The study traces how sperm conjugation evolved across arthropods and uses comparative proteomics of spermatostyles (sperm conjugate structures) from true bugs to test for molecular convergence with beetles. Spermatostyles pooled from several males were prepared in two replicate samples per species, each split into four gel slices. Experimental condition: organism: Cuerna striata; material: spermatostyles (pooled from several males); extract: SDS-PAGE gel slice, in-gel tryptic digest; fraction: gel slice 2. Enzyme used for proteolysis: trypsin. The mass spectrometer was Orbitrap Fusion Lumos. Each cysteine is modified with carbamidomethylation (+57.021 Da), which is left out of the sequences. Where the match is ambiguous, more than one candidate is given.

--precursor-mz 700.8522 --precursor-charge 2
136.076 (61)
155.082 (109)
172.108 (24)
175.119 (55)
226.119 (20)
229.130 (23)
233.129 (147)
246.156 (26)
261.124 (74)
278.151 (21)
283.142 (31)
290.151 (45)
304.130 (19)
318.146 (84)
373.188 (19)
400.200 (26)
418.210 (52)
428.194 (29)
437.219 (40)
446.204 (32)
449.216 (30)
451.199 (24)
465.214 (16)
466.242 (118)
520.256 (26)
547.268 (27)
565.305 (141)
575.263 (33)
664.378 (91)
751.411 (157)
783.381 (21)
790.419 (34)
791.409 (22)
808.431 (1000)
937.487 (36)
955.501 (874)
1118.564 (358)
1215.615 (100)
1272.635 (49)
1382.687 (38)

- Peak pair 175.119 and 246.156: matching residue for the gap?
  A residue mass of 71.037, that of alanine (A), matches the observed gap of 71.037.

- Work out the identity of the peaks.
  175.119,y1
246.156,y2
466.242,y4
565.305,y5
664.378,y6
751.411,y7
808.431,y8
955.501,y9
1118.564,y10
1215.615,y11
1272.635,y12
283.142,b4
446.204,b5
229.130,y2-NH3
449.216,y4-NH3
790.419,y8-H2O
791.409,y8-NH3
937.487,y9-H2O
428.194,b5-H2O
575.263,b6-H2O
418.210,a5
155.082,int. GP
226.119,int. AGP
233.129,int. PY-CO
261.124,int. PY
318.146,int. GPY
465.214,int. GPYF
136.076,immonium Y

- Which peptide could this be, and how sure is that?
  GAGPYFGSVVGYAR [0.99]

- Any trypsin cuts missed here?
  It has none.

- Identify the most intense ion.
  The peak at m/z 808.431 is y8: the last 8 residues (GSVVGYAR), charge 1+.

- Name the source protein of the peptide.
  Glycoside hydrolase family 2 catalytic domain-containing protein (g.39280, A0A1B6FBE6, Cuerna arida), residues 103 to 116.